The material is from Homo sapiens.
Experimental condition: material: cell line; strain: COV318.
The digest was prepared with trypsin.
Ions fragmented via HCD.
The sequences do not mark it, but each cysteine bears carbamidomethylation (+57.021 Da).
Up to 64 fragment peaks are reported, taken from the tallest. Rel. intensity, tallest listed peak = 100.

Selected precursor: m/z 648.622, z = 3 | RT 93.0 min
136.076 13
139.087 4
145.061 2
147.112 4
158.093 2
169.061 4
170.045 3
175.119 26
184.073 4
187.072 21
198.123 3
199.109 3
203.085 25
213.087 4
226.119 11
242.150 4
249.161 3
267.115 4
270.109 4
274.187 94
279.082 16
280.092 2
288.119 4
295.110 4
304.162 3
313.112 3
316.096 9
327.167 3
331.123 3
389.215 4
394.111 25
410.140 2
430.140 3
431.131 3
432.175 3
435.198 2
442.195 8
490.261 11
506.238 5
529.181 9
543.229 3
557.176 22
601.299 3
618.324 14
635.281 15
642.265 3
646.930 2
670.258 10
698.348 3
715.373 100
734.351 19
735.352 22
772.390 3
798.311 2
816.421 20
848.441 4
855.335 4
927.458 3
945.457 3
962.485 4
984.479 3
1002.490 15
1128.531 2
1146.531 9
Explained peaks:
mz,ion
175.119,y1 +R
274.187,y2 +V
389.215,y3 +D
490.261,y4 +T
618.324,y5 +Q
715.373,y6 +P
816.421,y7 +T
945.457,y8 +E
1002.490,y9 +G
1146.531,y11 +GS
279.082,b2 +M[Oxidation]M
394.111,b3 +D
557.176,b4 +Y
670.258,b5 +L
798.311,b6 +Q
855.335,b7 +G
158.093,y1-NH3
601.299,y5-NH3
698.348,y6-NH3
927.458,y8-H2O
984.479,y9-H2O
1128.531,y11-H2O
529.181,a4
642.265,a5
145.061,internal GS
169.061,internal GE-H2O
187.072,internal GE
198.123,internal PQ-CO
199.109,internal TP
226.119,internal PQ
242.150,internal LQ
270.109,internal GET-H2O
288.119,internal GET
327.167,internal TPQ
331.123,internal GSGE
410.140,internal MDY
442.195,internal PQTD
136.076,Y immonium
Candidates:
1. M[Oxidation]MDYLQGSGETPQTDVR: 50%
2. MM[Oxidation]DYLQGSGETPQTDVR: 50%
Source protein: Neutral alpha-glucosidase AB (GANAB, Q14697)
Position in protein: 338-354